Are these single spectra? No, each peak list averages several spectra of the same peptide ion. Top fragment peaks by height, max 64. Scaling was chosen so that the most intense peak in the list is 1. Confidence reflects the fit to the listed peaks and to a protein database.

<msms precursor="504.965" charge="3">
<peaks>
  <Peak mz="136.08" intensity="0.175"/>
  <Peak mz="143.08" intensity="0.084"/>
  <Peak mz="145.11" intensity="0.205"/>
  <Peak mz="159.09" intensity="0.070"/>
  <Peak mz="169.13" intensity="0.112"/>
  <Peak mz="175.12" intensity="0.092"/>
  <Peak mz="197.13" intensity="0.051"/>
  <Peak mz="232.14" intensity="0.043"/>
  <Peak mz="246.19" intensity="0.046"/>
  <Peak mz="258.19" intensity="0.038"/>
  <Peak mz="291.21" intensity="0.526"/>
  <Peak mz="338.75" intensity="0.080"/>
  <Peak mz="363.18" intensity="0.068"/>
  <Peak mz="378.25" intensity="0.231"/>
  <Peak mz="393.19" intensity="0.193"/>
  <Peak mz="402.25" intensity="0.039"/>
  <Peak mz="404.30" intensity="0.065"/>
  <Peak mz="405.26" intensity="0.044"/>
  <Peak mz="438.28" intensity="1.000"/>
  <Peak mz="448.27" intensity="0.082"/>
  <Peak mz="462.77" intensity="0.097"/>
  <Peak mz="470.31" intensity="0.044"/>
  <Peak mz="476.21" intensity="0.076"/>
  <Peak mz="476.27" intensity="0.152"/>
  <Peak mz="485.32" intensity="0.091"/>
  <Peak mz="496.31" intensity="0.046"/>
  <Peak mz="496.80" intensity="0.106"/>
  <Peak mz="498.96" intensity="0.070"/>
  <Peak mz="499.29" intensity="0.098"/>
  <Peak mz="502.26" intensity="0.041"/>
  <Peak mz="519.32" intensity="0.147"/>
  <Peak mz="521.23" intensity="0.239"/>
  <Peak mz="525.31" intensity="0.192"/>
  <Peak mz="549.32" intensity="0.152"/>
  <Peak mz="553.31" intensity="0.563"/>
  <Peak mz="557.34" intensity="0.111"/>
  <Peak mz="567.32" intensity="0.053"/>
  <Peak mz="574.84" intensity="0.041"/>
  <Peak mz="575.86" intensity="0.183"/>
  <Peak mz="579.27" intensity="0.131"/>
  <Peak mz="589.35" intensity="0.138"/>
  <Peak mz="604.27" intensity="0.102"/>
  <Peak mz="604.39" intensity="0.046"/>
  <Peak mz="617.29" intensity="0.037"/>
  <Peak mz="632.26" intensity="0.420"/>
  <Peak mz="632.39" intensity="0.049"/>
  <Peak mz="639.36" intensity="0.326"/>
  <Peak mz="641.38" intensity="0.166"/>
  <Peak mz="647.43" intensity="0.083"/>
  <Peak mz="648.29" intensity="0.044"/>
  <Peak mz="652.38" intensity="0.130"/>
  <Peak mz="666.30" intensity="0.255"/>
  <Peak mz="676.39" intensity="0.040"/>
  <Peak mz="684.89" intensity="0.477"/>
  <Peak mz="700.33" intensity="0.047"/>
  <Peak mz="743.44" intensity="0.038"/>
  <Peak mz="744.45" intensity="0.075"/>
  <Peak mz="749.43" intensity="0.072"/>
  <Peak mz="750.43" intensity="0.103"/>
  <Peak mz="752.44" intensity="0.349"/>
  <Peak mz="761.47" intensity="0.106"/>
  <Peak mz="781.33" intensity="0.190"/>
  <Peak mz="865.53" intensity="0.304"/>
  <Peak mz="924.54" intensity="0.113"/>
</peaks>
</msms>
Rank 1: [iTRAQ4plex]-SMLLYNSLK[iTRAQ4plex]R
Reliability: 0.99
PTMs: an iTRAQ 4-plex tag on the N-terminus and an iTRAQ 4-plex tag on K9
Intensity explained: 22%
Cleavages seen: 7 of 9
Residues the ladder does not order: S7-K9
Labelled peaks: {"y1": 175.12, "y4": 647.43, "y5": 761.47, "y6": 924.54, "y6++": 462.77, "y7++": 519.32, "y8++": 575.86, "y9++": 641.38, "b1": 232.14, "b2": 363.18, "b3": 476.27, "b4": 589.35, "y5-NH3": 744.45, "a3": 448.27, "precursor-H2O+++": 498.96, "precursor-NH3+++": 499.29, "imm. Y": 136.08, "cleaved tag": 145.11}

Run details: The material is from Plasmodium falciparum. The fragmentation method was HCD.